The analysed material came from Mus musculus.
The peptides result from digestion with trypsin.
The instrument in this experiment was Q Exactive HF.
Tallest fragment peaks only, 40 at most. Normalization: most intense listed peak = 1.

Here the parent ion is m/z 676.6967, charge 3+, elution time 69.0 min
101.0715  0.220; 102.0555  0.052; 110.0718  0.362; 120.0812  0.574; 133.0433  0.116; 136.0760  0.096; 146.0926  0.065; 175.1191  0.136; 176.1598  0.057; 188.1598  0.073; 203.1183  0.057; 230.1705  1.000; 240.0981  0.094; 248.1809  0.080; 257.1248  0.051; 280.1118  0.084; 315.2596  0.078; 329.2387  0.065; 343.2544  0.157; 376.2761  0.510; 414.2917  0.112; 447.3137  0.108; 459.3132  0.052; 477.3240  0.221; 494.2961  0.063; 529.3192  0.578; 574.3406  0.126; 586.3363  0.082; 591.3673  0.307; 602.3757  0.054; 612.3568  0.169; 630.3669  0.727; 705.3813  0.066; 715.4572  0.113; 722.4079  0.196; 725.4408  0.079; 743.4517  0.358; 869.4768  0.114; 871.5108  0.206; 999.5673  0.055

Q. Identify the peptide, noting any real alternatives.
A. [TMT6plex]-LADTLQQC[Carbamidomethyl]FMNTK[TMT6plex] (0.99)

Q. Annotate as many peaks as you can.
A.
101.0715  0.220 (Imm-Q); 102.0555  0.052 (?); 110.0718  0.362 (?); 120.0812  0.574 (Imm-F); 133.0433  0.116 (Imm-C(cam)); 136.0760  0.096 (?); 146.0926  0.065 (?); 175.1191  0.136 (?); 176.1598  0.057 (?); 188.1598  0.073 (?); 203.1183  0.057 (?); 230.1705  1.000 (intact tag); 240.0981  0.094 (?); 248.1809  0.080 (?); 257.1248  0.051 (int. QQ); 280.1118  0.084 (?); 315.2596  0.078 (a1+); 329.2387  0.065 (?); 343.2544  0.157 (b1+); 376.2761  0.510 (y1+); 414.2917  0.112 (b2+); 447.3137  0.108 (?); 459.3132  0.052 (y2-H2O+); 477.3240  0.221 (y2+); 494.2961  0.063 (?); 529.3192  0.578 (b3+); 574.3406  0.126 (y3-NH3+); 586.3363  0.082 (?); 591.3673  0.307 (y3+); 602.3757  0.054 (a4+); 612.3568  0.169 (b4-H2O+); 630.3669  0.727 (b4+); 705.3813  0.066 (y4-NH3+); 715.4572  0.113 (a5+); 722.4079  0.196 (y4+); 725.4408  0.079 (b5-H2O+); 743.4517  0.358 (b5+); 869.4768  0.114 (y5+); 871.5108  0.206 (b6+); 999.5673  0.055 (b7+)

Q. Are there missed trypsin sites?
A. No.

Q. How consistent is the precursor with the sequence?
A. From the calculated m/z, 676.6935, an error of +4.8 ppm follows.

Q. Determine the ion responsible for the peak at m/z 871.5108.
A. The peak at m/z 871.5108 is the ion b6+, which here means the first 6 residues (LADTLQ), charge 1+.

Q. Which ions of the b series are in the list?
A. b1, b2, b3, b4, b5, b6 and b7.